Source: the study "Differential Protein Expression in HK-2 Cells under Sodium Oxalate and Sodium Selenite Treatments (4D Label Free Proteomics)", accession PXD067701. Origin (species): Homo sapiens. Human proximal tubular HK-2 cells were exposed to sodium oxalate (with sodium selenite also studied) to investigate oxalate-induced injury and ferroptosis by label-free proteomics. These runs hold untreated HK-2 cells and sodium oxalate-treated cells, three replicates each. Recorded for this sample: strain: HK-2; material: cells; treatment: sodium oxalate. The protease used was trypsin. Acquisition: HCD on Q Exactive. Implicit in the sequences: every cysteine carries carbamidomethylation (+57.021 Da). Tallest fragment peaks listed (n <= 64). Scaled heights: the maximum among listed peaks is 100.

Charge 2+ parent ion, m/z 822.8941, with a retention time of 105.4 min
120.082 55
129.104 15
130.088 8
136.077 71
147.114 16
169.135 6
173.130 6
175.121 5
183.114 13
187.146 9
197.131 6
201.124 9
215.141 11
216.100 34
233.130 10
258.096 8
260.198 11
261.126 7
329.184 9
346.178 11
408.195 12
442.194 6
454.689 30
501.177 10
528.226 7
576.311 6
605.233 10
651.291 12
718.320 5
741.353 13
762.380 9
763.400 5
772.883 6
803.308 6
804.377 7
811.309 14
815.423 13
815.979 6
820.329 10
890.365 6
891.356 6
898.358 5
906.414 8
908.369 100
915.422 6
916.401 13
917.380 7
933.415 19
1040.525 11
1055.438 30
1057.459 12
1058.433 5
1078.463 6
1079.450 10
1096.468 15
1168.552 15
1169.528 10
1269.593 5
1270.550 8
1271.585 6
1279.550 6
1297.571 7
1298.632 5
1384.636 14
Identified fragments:
147.11: y1
260.20: y2
576.31: y5
1040.53: y8
1168.55: y9
1384.64: y11
741.35: y12++
261.13: b2
129.10: y1-H2O
130.09: y1-NH3
233.13: a2
442.19: int PSEQ
120.08: immonium F
136.08: immonium Y
Matches: {"YPSEQMFWNAMLK": 0.99}
PTMs: none
Theoretical neutral mass: 1643.7476 Da
Precursor mass error: +15.8 ppm
Bonds covered: 7 of 12
Source protein: Holocytochrome c-type synthase (HCCS, P53701)
Residues: 120-132
Measured neutral mass: 1643.774 Da
Order not shown by the fragments: S3-E4, M6-W8, N9-M11